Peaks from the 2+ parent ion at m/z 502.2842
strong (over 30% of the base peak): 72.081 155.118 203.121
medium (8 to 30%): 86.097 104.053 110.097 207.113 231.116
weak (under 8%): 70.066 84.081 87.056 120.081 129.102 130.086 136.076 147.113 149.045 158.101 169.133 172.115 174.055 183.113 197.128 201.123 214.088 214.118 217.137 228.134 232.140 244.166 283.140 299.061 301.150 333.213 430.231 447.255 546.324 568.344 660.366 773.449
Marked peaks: y_1 at 147.113; y_3 at 333.213; y_4 at 447.255; y_5 at 546.324; y_6 at 660.366; y_7 at 773.449; b_2 at 231.116; y_1-H2O at 129.102; y_1-NH3 at 130.086; y_4-NH3 at 430.231; a_2 at 203.121; internal-NV at 214.118; internal-LN at 228.134; internal-VNS-H2O at 283.140; internal-VNS at 301.150; imm V at 72.081; imm K-NH3 at 84.081; imm L/I at 86.097; imm N at 87.056; imm M at 104.053
Possible peptides:
- VMLNVNSVK, near certain, 99%
Chemical formula: C43H78N12O13S
Monoisotopic mass: 1002.5532 Da
Precursor error: +0.6 ppm
Matched intensity: 52%
Bonds covered: 6 of 8
Species: Priestia megaterium
Measured neutral mass: 1002.554 Da
Residues the ladder does not order: V1-M2, S7-V8

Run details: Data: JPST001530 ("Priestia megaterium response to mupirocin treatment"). Species: Priestia megaterium NBRC 15308 = ATCC 14581. Experimental condition: strain: NBRC 15308 (ATCC 14581). Cleavage enzyme: trypsin. The experiment used Q Exactive as its mass spectrometer.